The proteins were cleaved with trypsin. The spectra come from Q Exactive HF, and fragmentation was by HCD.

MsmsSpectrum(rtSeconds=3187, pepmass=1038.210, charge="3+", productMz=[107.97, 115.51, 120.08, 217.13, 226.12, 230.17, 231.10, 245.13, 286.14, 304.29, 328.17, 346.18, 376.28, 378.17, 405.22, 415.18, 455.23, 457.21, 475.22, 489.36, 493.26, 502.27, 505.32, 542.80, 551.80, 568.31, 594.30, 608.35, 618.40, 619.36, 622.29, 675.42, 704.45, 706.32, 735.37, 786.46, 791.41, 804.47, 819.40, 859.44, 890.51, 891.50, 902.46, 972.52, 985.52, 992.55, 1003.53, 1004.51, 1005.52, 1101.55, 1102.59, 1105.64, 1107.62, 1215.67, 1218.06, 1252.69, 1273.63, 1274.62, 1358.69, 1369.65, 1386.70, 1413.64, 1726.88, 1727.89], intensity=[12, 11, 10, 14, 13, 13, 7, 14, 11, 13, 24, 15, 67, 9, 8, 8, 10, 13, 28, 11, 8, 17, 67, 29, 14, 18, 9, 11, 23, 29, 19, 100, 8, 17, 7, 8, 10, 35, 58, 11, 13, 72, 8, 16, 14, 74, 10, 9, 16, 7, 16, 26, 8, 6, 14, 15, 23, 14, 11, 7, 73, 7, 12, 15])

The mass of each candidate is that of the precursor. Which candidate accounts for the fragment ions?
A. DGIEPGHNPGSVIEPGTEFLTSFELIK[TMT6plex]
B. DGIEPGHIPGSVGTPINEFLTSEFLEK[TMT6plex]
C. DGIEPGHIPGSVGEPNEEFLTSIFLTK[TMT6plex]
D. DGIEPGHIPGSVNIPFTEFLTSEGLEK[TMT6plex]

It's D: DGIEPGHIPGSVNIPFTEFLTSEGLEK[TMT6plex].

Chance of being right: 99%
Identified fragments: 675.42: y4 | 992.55: y7 | 1386.70: b14 | 891.50: y6 | 376.28: y1 | 505.32: y2 | 819.40: b8 | 804.47: y5 | 475.22: internal PFTE | 1105.64: y8 | 328.17: internal PFT-H2O | 618.40: y3 | 1273.63: b13 | 622.29: internal PFTEF | 568.31: internal PGSVNI | 706.32: b7 | 346.18: internal PFT | 1252.69: y9 | 217.13: internal PF-CO | 245.13: internal PF | 230.17: cleaved tag | 286.14: b3 | 455.23: internal PGSVN | 120.08: F immonium | 791.41: a8 | 378.17: internal FTE | 1004.51: b19(2+) | 405.22: internal PGHI | 415.18: b4 | 786.46: y5-H2O | 735.37: internal PFTEFL | 231.10: internal TE